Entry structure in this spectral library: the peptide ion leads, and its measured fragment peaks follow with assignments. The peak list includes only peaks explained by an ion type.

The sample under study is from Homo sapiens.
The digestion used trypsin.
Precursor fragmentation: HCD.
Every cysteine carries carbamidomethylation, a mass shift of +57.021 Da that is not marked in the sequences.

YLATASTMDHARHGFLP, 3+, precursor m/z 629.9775
110.072 <8> <imm(H)>
116.071 <15> <y1>
120.081 <11> <imm(F)>
136.076 <100> <imm(Y)>
145.097 <3> <AT-CO internal>
155.082 <4> <AT-H2O internal>
157.134 <5> <LA-CO internal>
173.092 <4> <AT internal>
185.129 <3> <LA internal>
229.154 <5> <y2>
249.159 <82> <a2>
277.154 <29> <b2>
331.161 <2> <ATAS internal>
348.193 <4> <b3>
455.238 <2> <HGFL internal>
467.750 <4> <y8(2+)>
570.298 <2> <y5>
684.826 <5> <y12(2+)>
720.344 <8> <y13(2+)>
726.405 <3> <y6>
770.870 <9> <y14(2+)>
797.386 <6> <y15-H2O(2+)>
806.388 <38> <y15(2+)>
830.375 <4> <b15(2+)>
853.924 <2> <y16-H2O(2+)>
862.926 <3> <y16(2+)>
863.425 <4> <y16(2+) iso1>
934.493 <14> <y8>
1049.535 <4> <y9>
1180.566 <4> <y10>
1281.597 <2> <y11>
1368.625 <2> <y12>
How sure: confident, 99%